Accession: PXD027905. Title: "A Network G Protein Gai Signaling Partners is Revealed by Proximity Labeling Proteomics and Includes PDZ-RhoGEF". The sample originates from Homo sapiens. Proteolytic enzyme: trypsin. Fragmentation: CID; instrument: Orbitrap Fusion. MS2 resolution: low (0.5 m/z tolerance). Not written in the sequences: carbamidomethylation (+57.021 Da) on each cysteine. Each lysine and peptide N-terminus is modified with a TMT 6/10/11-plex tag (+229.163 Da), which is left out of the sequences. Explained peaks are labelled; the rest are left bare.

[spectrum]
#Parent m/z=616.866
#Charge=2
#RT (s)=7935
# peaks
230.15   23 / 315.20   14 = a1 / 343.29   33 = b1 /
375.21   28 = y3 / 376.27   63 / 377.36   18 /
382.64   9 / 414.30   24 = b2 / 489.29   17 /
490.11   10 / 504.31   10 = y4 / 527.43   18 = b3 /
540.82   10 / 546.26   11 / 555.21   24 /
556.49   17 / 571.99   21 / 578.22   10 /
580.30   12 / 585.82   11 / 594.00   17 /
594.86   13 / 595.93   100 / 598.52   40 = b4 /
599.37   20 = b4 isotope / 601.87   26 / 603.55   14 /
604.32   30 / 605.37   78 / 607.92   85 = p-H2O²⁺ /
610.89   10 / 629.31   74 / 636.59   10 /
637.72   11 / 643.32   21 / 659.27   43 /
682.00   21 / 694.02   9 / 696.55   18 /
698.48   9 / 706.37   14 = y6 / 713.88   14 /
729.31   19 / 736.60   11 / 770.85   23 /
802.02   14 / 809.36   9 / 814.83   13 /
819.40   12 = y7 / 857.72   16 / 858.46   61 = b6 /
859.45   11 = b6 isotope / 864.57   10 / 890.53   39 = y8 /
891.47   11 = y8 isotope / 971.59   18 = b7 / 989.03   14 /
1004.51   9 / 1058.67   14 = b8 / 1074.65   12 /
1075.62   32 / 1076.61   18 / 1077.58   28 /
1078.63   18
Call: LALAMELSR
Posterior probability: 0.99
Could also be: none close
Modifications: only the fixed ones
Theoretical neutral mass: 1231.7161 Da
Matched intensity: 31%
Source protein: Bcl-2-like protein 12 (BCL2L12, Q9HB09)
Species: Homo sapiens
Neutral mass: 1231.717 Da
Residues the ladder does not order: none